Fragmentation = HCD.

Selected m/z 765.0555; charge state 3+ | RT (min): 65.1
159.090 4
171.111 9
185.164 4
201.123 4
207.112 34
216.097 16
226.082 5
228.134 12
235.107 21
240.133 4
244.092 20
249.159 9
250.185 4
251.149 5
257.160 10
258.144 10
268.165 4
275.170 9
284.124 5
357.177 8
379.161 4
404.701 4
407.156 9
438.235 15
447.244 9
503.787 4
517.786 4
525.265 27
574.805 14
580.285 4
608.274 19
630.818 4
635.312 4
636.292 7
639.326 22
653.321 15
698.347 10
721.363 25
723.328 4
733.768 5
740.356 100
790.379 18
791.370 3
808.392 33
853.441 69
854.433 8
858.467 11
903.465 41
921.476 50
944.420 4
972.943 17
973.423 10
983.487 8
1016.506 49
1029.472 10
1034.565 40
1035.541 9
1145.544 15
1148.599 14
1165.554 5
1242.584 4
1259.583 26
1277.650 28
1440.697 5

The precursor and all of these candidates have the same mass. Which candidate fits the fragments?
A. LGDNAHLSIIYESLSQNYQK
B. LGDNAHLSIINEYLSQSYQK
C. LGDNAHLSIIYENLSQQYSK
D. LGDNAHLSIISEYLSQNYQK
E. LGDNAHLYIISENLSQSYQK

The answer is LGDNAHLSIINEYLSQSYQK, option B.

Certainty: confident
Fragment assignments:
y6	740.356
y7	853.441
b9	921.476
y8	1016.506
b9-H2O	903.465
b10	1034.565
b8	808.392
b12	1277.650
y4	525.265
y10	1259.583
b7	721.363
b12^2+	639.326
internal NE	244.092
b6	608.274
b8-H2O	790.379
internal SQ	216.097
y5	653.321
y9	1145.544
y3	438.235
b11	1148.599
b11^2+	574.805
internal IN	228.134
a3	258.144
y2-H2O	257.160
internal NEY	407.156
y2	275.170
b2	171.111
internal INE	357.177
y5-NH3	636.292
b13	1440.697
internal NE-H2O	226.082
internal HL	251.149
y6-NH3	723.328
b8^2+	404.701
b12-NH3^2+	630.818
internal QSY	379.161
internal LS	201.123
b10^2+	517.786
a6	580.285
y5-H2O	635.312
b8-NH3	791.370